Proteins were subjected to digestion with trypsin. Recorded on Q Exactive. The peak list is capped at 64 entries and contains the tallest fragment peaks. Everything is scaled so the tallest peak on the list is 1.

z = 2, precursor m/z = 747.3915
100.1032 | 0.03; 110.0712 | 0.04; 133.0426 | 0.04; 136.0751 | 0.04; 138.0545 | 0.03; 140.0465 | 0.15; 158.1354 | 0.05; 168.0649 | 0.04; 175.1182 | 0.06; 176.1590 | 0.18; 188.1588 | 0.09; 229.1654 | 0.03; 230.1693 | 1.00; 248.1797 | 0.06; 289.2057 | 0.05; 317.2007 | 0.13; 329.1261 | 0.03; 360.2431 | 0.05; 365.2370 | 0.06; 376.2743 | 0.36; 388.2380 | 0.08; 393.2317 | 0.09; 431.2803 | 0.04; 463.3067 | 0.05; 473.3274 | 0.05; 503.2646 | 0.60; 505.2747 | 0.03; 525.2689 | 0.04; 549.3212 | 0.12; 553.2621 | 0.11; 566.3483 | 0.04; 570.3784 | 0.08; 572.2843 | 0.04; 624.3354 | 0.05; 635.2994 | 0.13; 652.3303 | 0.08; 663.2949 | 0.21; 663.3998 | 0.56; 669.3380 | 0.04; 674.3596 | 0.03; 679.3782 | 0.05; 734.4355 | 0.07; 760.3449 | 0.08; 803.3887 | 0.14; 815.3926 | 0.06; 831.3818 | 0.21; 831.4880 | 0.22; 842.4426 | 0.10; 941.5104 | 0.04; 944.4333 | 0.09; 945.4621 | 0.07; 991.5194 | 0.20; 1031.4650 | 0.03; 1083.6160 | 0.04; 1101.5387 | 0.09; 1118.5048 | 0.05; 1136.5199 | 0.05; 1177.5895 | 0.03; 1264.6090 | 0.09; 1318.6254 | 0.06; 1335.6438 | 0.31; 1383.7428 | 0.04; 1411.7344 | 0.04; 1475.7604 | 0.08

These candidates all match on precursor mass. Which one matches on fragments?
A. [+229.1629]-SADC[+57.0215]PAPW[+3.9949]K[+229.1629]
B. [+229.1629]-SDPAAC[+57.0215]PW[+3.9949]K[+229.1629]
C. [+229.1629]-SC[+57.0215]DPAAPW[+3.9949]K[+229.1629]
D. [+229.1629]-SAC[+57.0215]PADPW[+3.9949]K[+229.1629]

Selected: A, [+229.1629]-SADC[+57.0215]PAPW[+3.9949]K[+229.1629]. b and y ion matches: 14 for A, 7 for B, 9 for C and 8 for D.

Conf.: 90%
Assigned peaks:
imm. C(cam) 133.0426
cleaved tag 230.1693
a1+ 289.2057
b1+ 317.2007
C[+57.0215]PA internal 329.1261
a2+ 360.2431
y1+ 376.2743
b2+ 388.2380
b3+ 503.2646
y2-NH3+ 549.3212
y2+ 566.3483
a4+ 635.2994
b4+ 663.2949
y3+ 663.3998
y4+ 734.4355
b5+ 760.3449
a6+ 803.3887
b6+ 831.3818
y5+ 831.4880
y6+ 991.5194
b8+ 1118.5048
y8+ 1177.5895